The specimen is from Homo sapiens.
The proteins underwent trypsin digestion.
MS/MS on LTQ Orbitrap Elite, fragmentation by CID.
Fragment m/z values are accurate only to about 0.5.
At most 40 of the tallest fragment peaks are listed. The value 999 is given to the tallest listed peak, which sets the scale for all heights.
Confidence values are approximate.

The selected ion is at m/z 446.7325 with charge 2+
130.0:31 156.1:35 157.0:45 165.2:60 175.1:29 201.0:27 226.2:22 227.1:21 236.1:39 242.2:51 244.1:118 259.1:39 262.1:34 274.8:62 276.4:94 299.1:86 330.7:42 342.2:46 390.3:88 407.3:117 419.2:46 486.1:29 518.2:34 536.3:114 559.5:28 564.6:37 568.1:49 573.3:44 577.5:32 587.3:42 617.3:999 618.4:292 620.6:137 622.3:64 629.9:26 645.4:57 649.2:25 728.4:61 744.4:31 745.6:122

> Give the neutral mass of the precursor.
891.450 Da. Working: subtract the proton mass 1.00728 from the m/z, then multiply by 2.

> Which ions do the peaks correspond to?
y2 +PK (244.1); y5 +MEL (617.3); y6 +Q (745.6); b2 +FQ (276.4); b3 +M (407.3); b4 +E (536.3); y2-H2O (226.2); b2-NH3 (259.1); b3-NH3 (390.3); b4-H2O (518.2); y5 iso1 (618.4)

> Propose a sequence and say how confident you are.
FQMELPK
Match confidence: very strong, 99%